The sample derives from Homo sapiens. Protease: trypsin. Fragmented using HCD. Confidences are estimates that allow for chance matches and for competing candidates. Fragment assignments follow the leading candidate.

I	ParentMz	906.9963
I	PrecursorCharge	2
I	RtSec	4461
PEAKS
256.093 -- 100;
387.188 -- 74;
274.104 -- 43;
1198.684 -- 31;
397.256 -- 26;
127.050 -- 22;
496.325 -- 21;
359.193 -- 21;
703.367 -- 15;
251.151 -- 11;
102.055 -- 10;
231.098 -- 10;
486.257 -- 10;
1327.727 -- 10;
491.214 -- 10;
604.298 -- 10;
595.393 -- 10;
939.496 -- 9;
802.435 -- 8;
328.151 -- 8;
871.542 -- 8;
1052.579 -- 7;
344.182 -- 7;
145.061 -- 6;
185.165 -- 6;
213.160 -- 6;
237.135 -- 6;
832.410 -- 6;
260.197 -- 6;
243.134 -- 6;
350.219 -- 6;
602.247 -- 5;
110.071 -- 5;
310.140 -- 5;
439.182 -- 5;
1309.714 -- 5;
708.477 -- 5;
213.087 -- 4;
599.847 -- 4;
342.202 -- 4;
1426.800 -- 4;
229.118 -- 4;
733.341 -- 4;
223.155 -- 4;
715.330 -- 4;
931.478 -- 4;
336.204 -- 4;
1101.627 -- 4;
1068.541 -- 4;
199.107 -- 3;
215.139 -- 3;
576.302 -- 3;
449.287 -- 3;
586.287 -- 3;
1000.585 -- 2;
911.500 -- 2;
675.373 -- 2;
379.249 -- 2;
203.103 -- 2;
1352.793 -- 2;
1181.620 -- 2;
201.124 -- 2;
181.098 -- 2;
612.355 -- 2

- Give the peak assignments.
  260.197 y2
397.256 y3
496.325 y4
595.393 y5
708.477 y6
871.542 y7
1000.585 y8
1101.627 y9
1198.684 y10
599.847 y10 2+
1327.727 y11
1426.800 y12
145.061 b1
274.104 b2
387.188 b3
486.257 b4
1309.714 y11-H2O
256.093 b2-H2O
359.193 a3
181.098 int(PT-H2O)
185.165 int(LV-CO)
199.107 int(PT)
201.124 int(VE-CO)
203.103 int(TE-CO)
213.087 int(TE-H2O)
213.160 int(LV)
215.139 int(EL-CO)
223.155 int(HL-CO)
229.118 int(VE)
231.098 int(TE)
237.135 int(VH)
243.134 int(EL)
251.151 int(HL)
310.140 int(EPT-H2O)
328.151 int(EPT)
336.204 int(VVH)
342.202 int(ELV)
350.219 int(VHL)
449.287 int(LVVH)
491.214 int(PTEY)
604.298 int(PTEYL)
703.367 int(PTEYLV)
102.055 E immonium
110.071 H immonium

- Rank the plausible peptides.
  [Carbamyl]-TELVEPTEYLVVHLK (confidence 0.99)